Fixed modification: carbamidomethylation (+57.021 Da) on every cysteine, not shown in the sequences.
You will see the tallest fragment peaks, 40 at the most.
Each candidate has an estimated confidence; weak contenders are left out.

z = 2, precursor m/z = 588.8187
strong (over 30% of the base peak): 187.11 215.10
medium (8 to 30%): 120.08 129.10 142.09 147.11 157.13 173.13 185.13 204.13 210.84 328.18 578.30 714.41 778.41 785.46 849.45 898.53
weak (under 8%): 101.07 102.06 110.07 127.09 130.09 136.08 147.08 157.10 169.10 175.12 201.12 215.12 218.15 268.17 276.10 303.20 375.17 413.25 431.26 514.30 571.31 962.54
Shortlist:
- DVLATVM[Oxidation]QVGK, high, 99%
Chemical formula: C50H89N13O17S; Theoretical neutral mass: 1175.6220 Da; Matched intensity: 79%; Cleavages seen: 8 of 10; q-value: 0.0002; Organism: Cupriavidus necator; Order not fixed by the main ion series: D1-V2, T5-V6
Identified fragments:
147.11 → y1 +K
204.13 → y2 +G
303.20 → y3 +V
431.26 → y4 +Q
578.30 → y5 +M[Oxidation]
778.41 → y7 +TV
849.45 → y8 +A
962.54 → y9 +L
215.10 → b2 +DV
328.18 → b3 +L
129.10 → y1-H2O
130.09 → y1-NH3
514.30 → y5-CH4SO
714.41 → y7-CH4SO
785.46 → y8-CH4SO
898.53 → y9-CH4SO
187.11 → a2
157.10 → internal VG
157.13 → internal LA-CO
173.13 → internal TV-CO
185.13 → internal LA
201.12 → internal TV
276.10 → internal M[Oxidation]Q
375.17 → internal VM[Oxidation]Q
101.07 → immonium Q

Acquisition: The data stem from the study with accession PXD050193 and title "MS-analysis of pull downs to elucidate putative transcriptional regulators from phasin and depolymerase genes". The sample material stems from Cupriavidus necator H16. Promoter pull-down assays with crude protein extracts of a Ralstonia eutropha (Cupriavidus necator) H16-derived PHA copolymer-producing strain were used to find putative transcriptional regulators of the phasin gene phaP1 and the depolymerase genes phaZ3 and phaZ5. Extracts came from the growth phase (24 h, basal PHA) and the PHA-accumulation phase (72 h) on canola oil. Conditions of this sample: strain: Re2058/pCB113 (derived from H16); material: promoter pull-down eluate from crude protein extract; medium: mineral salts medium with canola oil and urea; treatment: promoter DNA pull-down. The digest was prepared with trypsin. Instrument | Q Exactive HF. Fragment peaks have been charge-reduced to 1+ wherever their charge could be determined.